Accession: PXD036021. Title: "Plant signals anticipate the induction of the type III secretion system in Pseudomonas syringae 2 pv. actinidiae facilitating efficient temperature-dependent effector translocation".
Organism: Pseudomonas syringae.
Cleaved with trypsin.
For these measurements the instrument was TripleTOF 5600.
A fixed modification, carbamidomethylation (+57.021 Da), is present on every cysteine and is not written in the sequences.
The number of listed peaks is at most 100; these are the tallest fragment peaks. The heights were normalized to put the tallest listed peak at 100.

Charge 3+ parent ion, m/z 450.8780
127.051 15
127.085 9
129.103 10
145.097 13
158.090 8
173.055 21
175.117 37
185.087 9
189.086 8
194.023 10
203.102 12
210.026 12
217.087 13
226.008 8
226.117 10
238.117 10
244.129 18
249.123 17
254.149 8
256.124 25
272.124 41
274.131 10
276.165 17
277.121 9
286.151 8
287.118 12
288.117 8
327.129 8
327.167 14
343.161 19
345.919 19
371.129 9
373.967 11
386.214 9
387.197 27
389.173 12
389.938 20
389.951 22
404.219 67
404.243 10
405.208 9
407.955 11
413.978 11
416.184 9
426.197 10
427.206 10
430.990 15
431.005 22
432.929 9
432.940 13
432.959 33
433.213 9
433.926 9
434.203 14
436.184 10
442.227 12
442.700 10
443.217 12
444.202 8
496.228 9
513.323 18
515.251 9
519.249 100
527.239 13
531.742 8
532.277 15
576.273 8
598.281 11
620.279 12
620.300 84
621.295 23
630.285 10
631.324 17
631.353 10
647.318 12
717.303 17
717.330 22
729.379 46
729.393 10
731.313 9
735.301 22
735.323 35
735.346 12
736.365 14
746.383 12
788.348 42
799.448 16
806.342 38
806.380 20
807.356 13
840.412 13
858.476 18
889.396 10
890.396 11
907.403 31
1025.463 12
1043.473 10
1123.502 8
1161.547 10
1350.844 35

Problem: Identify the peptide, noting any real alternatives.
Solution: GDVATTADTDQTR
Estimated probability: 99%

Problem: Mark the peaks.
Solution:
y_4 519.25
y_5 620.30
y_3 404.22
y_7-H2O 788.35
b_3 272.12
y_1 175.12
y_6 735.32
y_8 907.40
y_3-NH3 387.20
b_2 173.06
y_7 806.38
b_4 343.16
a_3 244.13
y_2 276.17
y_6-H2O 717.30
b_6-H2O 527.24
int(TT) 203.10
b_7-H2O 598.28
y_8-NH3 890.40
b_5-H2O 426.20
y_8-H2O 889.40
y_11-NH3 1161.55
y_3-H2O 386.21
b_8 731.31
y_9-NH3(2+) 496.23
y_1-NH3 158.09
int(TAD) 288.12
b_5 444.20
y_10-NH3(2+) 531.74

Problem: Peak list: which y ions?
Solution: y1, y2, y3, y4, y5, y6, y7 and y8.

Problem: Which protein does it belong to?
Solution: OprD family outer membrane porin (YA0595_10355, A0AAW4DYK7), residues 426 to 438; the same sequence is also encoded elsewhere (other genes: 1).